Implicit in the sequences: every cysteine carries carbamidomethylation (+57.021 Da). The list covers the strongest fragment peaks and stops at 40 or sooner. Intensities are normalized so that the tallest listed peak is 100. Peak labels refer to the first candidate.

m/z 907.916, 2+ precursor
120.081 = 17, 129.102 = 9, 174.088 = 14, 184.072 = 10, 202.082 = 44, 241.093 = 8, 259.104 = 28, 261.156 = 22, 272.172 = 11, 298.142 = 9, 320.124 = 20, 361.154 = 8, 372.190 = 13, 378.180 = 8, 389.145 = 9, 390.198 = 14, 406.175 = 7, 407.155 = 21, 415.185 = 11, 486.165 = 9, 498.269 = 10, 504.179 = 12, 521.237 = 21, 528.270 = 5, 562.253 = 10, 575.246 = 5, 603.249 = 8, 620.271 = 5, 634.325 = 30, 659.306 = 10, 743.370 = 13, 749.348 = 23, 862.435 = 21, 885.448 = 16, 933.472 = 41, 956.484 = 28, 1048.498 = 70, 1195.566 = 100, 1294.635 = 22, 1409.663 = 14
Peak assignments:
m/z 261.156: y2
m/z 390.198: y3
m/z 521.237: y4
m/z 634.325: y5
m/z 749.348: y6
m/z 862.435: y7
m/z 933.472: y8
m/z 1048.498: y9
m/z 1195.566: y10
m/z 1294.635: y11
m/z 1409.663: y12
m/z 202.082: b2
m/z 259.104: b3
m/z 406.175: b4
m/z 620.271: b6
m/z 129.102: y1-18
m/z 372.190: y3-18
m/z 184.072: b2-18
m/z 241.093: b3-18
m/z 389.145: b4-17
m/z 174.088: a2
m/z 378.180: a4
m/z 320.124: internal GFD
m/z 407.155: internal SGFD
m/z 415.185: internal N[Deamidated]ALD
m/z 120.081: imm(F)
Proposed sequence: NSGFDVFN[Deamidated]ALDLMENK (confidence 99%)
Modifications: deamidation on N8 | Molecular formula: C79H119N19O28S | Bonds covered: 13 of 15 | From protein: Glycylpeptide N-tetradecanoyltransferase (LOC118279516, A0A2H1WVX7) | Species: Spodoptera frugiperda

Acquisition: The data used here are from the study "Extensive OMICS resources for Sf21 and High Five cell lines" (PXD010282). Species listed for the study: Spodoptera frugiperda and Trichoplusia ni. Experimental condition: strain: High Five; material: cells; extract: tryptic peptides, high pH reversed-phase prefractionated; method: MaxQuant Andromeda peak list, HCD FTMS. Digestion enzyme: trypsin. Multiply charged fragments may be listed at their singly charged m/z, since the data were charge-deconvoluted.